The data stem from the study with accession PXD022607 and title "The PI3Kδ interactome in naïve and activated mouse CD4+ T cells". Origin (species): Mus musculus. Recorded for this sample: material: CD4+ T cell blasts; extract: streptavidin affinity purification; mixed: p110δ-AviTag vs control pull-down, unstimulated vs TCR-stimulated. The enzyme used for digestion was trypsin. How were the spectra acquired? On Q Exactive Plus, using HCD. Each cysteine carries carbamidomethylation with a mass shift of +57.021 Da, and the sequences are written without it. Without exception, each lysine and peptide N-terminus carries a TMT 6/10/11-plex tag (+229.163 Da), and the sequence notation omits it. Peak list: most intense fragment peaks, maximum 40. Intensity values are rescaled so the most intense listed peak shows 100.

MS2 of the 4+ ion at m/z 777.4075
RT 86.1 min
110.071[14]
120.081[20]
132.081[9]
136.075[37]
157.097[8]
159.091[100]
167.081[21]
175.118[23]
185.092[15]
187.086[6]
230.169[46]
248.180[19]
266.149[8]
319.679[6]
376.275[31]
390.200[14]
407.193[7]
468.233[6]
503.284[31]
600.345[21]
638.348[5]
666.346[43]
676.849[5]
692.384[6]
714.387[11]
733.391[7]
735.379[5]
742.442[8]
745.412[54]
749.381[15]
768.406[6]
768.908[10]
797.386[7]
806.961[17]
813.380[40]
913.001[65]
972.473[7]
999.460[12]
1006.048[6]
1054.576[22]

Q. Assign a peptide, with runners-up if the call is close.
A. CLYM[+15.9949]WPSVPDEKGELLNPAGTVR
How sure: 99%

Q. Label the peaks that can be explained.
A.
- 136.075: Imm-Y
- 157.097: internal PS-CO
- 159.091: Imm-W
- 167.081: internal PS-H2O
- 175.118: y1
- 185.092: internal PS
- 230.169: whole tag
- 390.200: b1
- 503.284: b2
- 600.345: y6
- 638.348: a3
- 666.346: b3
- 714.387: y7
- 742.442: y12++
- 749.381: b4-CH4SO
- 806.961: y13++
- 813.380: b4
- 913.001: y15++
- 999.460: b5
- 1006.048: y17++
- 1054.576: y18++

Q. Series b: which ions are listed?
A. b1, b2, b3, b4 and b5.

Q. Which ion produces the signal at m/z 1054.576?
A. What appears at m/z 1054.576 is y18++, namely the last 18 residues (PSVPDEKGELLNPAGTVR), charge 2+.